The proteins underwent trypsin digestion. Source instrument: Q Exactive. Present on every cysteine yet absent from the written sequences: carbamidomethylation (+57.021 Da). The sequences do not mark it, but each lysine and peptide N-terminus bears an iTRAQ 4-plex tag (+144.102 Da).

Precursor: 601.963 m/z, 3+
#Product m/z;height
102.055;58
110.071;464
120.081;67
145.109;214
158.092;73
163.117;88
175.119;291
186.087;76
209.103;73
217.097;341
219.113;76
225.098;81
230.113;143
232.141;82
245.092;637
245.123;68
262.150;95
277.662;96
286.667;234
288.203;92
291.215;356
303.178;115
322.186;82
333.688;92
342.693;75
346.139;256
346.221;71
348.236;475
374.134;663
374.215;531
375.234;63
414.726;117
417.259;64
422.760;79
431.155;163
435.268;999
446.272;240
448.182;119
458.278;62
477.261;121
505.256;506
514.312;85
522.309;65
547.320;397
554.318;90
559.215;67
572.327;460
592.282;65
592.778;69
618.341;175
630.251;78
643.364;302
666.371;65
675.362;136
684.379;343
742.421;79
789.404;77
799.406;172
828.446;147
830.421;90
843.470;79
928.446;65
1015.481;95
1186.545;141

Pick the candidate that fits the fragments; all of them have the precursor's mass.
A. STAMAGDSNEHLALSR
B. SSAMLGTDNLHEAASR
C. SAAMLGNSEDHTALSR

SAAMLGNSEDHTALSR, choice C.

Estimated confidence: 0.99
What each peak is:
- b3, 374.215
- b4, 505.256
- imm. H, 110.071
- y5, 547.320
- y6, 684.379
- y1, 175.119
- y4, 446.272
- tag ion, 145.109
- b5, 618.341
- y7, 799.406
- y11, 1186.545
- b6, 675.362
- a4, 477.261
- b2, 303.178
- y9, 1015.481
- y2, 262.150
- y6-H2O++, 333.688
- b1, 232.141
- b7, 789.404
- y6++, 342.693
- y1-NH3, 158.092
- a3, 346.221
- y2-NH3, 245.123
- y6-H2O, 666.371
- y8, 928.446
- y3, 375.234
- imm. E, 102.055